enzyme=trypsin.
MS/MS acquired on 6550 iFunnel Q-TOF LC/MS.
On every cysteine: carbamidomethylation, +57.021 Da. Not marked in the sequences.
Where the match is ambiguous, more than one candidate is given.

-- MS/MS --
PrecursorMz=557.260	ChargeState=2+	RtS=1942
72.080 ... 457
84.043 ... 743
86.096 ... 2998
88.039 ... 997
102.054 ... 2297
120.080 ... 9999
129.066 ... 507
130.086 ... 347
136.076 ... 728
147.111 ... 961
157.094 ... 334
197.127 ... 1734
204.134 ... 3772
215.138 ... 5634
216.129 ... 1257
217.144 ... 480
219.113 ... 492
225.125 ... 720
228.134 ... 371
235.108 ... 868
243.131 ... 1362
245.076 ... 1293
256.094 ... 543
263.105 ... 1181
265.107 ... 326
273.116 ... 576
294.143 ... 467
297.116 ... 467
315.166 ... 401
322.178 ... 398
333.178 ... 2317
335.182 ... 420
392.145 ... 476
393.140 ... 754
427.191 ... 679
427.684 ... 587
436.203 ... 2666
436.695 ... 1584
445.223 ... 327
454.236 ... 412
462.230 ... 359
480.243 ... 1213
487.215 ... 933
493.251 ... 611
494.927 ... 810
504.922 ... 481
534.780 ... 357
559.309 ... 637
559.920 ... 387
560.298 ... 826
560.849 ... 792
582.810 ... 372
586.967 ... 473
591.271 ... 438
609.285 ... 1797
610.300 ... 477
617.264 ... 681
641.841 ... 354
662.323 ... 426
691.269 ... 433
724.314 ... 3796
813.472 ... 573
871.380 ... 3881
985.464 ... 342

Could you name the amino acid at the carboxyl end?
Lysine, i.e. K.

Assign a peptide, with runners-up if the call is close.
1. ELFDEFEGK: probable

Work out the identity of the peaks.
147.111: y1; 204.134: y2; 333.178: y3; 480.243: y4; 609.285: y5; 724.314: y6; 871.380: y7; 436.203: y7^2; 243.131: b2; 130.086: y1-17; 315.166: y3-18; 462.230: y4-18; 591.271: y5-18; 427.191: y7-18^2; 427.684: y7-17^2; 225.125: b2-18; 487.215: b4-18; 102.054: a1; 215.138: a2; 245.076: int DE; 392.145: int FDE; 84.043: immonium E-18; 86.096: immonium L/I; 88.039: immonium D; 120.080: immonium F

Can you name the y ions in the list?
y1, y2, y3, y4, y5, y6 and y7.

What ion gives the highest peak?
Assignment for m/z 120.080: immonium F, i.e. the immonium ion of phenylalanine.